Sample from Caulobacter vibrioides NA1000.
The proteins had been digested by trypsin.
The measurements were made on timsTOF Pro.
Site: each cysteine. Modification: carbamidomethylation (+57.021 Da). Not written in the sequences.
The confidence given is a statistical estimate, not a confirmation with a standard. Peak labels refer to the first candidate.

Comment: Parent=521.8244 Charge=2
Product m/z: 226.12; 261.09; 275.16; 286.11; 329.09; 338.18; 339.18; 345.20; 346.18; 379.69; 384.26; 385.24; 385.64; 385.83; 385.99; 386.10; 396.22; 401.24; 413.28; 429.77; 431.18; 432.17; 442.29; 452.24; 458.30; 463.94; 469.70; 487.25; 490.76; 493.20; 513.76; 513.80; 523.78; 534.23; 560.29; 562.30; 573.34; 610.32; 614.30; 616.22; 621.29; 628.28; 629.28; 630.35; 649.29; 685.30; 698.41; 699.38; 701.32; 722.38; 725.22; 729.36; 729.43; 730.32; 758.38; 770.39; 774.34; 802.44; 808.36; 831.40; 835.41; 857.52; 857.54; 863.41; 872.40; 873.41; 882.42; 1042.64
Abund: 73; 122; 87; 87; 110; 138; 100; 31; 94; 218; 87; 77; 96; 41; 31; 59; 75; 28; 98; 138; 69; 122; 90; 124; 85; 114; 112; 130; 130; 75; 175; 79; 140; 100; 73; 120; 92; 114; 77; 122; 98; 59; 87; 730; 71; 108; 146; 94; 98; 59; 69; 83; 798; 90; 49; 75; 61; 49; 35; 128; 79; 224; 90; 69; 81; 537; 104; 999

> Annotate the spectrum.
y4 458.30, y5 573.34, y6 630.35, y7 729.43, y8 857.52, b4 413.28, b7 698.41

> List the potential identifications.
- GKKVGDILGR [confident]

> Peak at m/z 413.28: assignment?
The peak at m/z 413.28 comes from b4, that is, the first 4 residues (GKKV), charge 1+.

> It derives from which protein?
Small ribosomal subunit protein uS5 (rpsE, B8H4F1), residues 179 to 188.